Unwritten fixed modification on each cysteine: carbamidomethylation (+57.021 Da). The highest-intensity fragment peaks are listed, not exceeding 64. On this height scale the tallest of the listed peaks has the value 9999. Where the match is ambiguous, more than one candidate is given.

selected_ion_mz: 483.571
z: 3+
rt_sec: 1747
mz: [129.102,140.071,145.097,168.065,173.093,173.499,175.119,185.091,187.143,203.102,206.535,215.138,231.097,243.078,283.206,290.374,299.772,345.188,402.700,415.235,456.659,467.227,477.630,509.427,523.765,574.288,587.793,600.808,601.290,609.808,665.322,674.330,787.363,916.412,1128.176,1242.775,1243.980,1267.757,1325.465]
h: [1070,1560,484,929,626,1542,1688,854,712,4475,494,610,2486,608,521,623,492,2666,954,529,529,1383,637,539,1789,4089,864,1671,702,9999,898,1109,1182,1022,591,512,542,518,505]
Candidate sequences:
  TEATLEDEQTRR | firm, 99%
Modifications: none
Formula: C57H97N19O25
Explained intensity: 70%
Bonds covered: 8 of 11
Protein's organism: Mus musculus
Precursor neutral mass: 1447.691 Da
Order not fixed by the main ion series: E8-R11
Fragment ions: 175.119 = y1; 345.188 = y5^2; 402.700 = y6^2; 467.227 = y7^2; 523.765 = y8^2; 574.288 = y9^2; 609.808 = y10^2; 674.330 = y11^2; 231.097 = b2; 787.363 = y6-NH3; 916.412 = y7-NH3; 601.290 = y10-NH3^2; 665.322 = y11-H2O^2; 203.102 = a2; 145.097 = AT-CO internal; 173.093 = AT internal; 187.143 = TL-CO internal; 215.138 = TL internal

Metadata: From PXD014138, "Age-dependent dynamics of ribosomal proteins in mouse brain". The sample comes from Mus musculus. Experimental condition: strain: CD-1 IGS. Digested with trypsin. Data were collected on Orbitrap Fusion.